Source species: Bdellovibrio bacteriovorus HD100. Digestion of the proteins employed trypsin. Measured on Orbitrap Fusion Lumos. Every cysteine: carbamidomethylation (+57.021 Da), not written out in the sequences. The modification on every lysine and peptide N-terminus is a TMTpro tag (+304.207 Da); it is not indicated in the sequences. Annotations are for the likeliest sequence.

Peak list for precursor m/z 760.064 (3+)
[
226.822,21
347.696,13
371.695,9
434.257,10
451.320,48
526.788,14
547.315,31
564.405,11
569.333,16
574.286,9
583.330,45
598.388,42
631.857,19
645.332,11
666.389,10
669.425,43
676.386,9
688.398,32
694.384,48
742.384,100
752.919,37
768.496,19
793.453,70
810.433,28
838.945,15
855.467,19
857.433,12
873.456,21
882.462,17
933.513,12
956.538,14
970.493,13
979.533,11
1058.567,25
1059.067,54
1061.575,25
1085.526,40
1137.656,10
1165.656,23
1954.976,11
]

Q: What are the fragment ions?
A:
y6: 645.332
y7: 742.384
y7²⁺: 371.695
y8: 855.467
y9: 970.493
y10: 1085.526
b2: 547.315
b3: 694.384
b4: 793.453
b5: 979.533
y15-H2O²⁺: 857.433
a3: 666.389

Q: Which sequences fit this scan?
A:
* NQFVWTIDDIPAGVENR, probability 0.99

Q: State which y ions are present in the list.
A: y6, y7, y8, y9 and y10.

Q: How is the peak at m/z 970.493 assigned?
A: m/z 970.493 is identified as y9, representing the last 9 residues (DIPAGVENR), charge 1+.

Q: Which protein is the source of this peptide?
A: Uncharacterized protein (Bd2391, Q6MKJ7), residues 362 to 378.

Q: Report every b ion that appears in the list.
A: b2, b3, b4 and b5.